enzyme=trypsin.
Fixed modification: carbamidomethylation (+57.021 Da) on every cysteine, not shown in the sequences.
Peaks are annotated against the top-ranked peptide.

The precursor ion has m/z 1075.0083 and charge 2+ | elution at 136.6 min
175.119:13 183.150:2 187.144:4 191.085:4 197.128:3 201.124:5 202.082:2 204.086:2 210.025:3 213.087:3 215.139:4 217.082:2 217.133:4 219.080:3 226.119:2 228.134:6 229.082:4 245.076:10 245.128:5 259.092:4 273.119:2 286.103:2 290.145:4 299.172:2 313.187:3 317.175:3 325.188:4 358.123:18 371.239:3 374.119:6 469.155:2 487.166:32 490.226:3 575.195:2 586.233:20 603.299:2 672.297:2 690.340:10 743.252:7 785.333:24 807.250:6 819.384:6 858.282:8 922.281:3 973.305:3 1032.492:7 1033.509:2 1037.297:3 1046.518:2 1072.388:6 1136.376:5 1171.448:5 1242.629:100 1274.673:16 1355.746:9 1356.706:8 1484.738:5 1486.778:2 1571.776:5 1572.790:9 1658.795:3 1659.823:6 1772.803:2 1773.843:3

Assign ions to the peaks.
175.12 → y_1 +R
290.15 → y_2 +D
490.23 → y_4 +AE
690.34 → y_6 +SL
819.38 → y_7 +E
1032.49 → y_9 +NV
1242.63 → y_11 +PI
1484.74 → y_13 +EL
1571.78 → y_14 +S
219.08 → b_2 +SM
273.12 → y_2-NH3
191.09 → a_2
325.19 → int. PIN

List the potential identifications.
* SMSANSSELPINVESLAEDR, very high

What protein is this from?
Heat shock protein 70 (Hsp70)-4, putative (C4QFX9), residues 278 to 297; it is shared, with other genes numbering 1.

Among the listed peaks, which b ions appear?
b2.

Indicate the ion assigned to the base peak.
At m/z 1242.629 the ion is y_11, which denotes the last 11 residues (PINVESLAEDR), charge 1+.